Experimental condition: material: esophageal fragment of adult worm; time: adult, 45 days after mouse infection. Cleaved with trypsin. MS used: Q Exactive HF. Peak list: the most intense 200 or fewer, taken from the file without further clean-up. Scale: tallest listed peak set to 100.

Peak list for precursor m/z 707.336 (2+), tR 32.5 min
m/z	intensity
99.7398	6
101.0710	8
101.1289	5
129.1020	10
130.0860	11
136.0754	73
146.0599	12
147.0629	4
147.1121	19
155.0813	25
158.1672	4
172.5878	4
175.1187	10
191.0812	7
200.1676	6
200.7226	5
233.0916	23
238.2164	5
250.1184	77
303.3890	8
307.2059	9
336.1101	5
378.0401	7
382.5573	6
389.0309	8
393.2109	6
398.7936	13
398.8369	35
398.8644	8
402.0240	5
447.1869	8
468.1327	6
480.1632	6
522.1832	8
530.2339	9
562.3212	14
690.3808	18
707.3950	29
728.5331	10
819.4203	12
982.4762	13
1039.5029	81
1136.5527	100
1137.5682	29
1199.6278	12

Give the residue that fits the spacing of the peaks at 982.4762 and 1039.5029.
The separation is 57.0267, consistent with glycine (G) at residue mass 57.0215.

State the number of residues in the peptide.
The peptide has 12 residues.

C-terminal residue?
Lysine (K)

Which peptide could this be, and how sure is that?
NYPGYEQNSTIK
Match confidence: 0.99

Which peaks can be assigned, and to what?
147.1121 y1
562.3212 y5
690.3808 y6
819.4203 y7
982.4762 y8
1039.5029 y9
1136.5527 y10
129.1020 y1-18
130.0860 y1-17
250.1184 a2
155.0813 int. PG
447.1869 int. PGYE
101.0710 immonium Q
136.0754 immonium Y